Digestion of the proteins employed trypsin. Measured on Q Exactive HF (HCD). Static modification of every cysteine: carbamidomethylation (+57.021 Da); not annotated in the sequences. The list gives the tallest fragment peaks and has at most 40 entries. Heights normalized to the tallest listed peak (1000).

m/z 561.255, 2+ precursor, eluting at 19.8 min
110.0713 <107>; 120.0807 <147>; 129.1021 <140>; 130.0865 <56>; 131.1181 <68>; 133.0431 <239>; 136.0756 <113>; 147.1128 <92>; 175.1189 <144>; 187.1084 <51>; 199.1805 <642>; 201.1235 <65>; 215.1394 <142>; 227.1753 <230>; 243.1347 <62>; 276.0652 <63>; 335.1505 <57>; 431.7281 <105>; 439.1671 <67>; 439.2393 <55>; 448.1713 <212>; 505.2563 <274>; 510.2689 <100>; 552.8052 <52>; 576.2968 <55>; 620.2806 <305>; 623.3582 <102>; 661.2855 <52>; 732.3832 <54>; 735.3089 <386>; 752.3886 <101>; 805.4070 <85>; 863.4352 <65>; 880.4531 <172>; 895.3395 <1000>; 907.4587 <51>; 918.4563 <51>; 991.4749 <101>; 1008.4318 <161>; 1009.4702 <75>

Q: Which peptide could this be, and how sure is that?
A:
- LLCDN[+0.9840]GLCR (prob. 0.99)

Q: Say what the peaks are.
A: 133.0431 is immonium C(cam), 175.1189 is y(1), 199.1805 is a(2), 227.1753 is b(2), 276.0652 is CD internal, 335.1505 is y(2), 439.1671 is y(7)-H2O++, 448.1713 is y(7)++, 505.2563 is y(4), 620.2806 is y(5), 735.3089 is y(6), 895.3395 is y(7), 1008.4318 is y(8)

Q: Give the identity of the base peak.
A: What appears at m/z 895.3395 is y(7), namely the last 7 residues (CDNGLCR), charge 1+.

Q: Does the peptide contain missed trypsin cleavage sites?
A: Zero.

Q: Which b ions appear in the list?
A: b2.